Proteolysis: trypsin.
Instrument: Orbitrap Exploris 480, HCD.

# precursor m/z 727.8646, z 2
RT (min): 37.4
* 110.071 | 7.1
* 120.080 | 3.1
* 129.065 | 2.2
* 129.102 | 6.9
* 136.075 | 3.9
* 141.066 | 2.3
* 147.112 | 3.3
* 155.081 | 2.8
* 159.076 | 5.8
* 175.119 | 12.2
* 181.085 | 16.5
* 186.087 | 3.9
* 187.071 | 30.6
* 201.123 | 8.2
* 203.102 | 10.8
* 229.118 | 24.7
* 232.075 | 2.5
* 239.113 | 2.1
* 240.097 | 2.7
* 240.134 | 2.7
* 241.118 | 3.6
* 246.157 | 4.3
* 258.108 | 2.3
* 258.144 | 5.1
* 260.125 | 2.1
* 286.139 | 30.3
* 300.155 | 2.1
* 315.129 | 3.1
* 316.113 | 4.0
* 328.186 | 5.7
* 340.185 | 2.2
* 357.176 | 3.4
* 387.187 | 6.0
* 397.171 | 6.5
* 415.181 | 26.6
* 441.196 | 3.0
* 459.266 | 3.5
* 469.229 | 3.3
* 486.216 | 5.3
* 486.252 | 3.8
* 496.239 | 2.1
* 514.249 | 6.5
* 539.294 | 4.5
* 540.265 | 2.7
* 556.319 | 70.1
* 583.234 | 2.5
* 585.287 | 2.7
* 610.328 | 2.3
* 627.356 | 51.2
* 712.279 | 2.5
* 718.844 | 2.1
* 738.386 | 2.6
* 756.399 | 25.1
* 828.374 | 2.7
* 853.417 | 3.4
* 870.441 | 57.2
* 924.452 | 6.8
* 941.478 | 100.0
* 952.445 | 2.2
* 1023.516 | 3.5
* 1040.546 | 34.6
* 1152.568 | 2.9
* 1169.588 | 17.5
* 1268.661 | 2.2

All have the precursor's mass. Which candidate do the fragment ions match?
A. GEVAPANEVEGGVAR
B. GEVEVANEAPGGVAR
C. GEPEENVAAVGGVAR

B; GEVEVANEAPGGVAR.

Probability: 99%
Assignments: internal PG at 155.081; a2 at 159.076; y1 at 175.119; internal AN at 186.087; b2 at 187.071; internal EV-28 at 201.123; internal EV at 229.118; y2 at 246.157; a3 at 258.144; b3 at 286.139; internal EVA at 300.155; internal ANE at 315.129; internal VEV at 328.186; a4 at 387.187; b4-18 at 397.171; b4 at 415.181; y5 at 459.266; a5 at 486.252; b5-18 at 496.239; b5 at 514.249; y6-17 at 539.294; y6 at 556.319; b6 at 585.287; y7-17 at 610.328; y7 at 627.356; y8-18 at 738.386; y8 at 756.399; b8 at 828.374; y9-17 at 853.417; y9 at 870.441; y10-17 at 924.452; y10 at 941.478; y11-17 at 1023.516; y11 at 1040.546; y12-17 at 1152.568; y12 at 1169.588; y13 at 1268.661